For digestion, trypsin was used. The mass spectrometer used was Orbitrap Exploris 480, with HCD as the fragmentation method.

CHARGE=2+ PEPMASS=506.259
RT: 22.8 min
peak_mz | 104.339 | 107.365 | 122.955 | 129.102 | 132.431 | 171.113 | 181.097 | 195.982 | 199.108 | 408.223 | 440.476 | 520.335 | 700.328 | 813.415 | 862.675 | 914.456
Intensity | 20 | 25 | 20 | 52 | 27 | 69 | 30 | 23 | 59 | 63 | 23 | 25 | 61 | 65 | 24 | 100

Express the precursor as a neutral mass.
Evaluating 2 × (m/z − 1.00728) gives 1010.503 Da.

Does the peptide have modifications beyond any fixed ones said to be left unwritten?
No, nothing to report.

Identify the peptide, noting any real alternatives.
PTIYEFNK
Est. probability: 99%

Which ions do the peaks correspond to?
- y3+, 408.223
- y5+, 700.328
- y6+, 813.415
- y7+, 914.456
- b2+, 199.108
- y1-H2O+, 129.102
- b2-H2O+, 181.097
- a2+, 171.113

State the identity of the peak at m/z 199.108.
It is b2+ at m/z 199.108: the first 2 residues (PT), charge 1+.

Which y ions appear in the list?
y3, y5, y6 and y7.

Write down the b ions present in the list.
b2.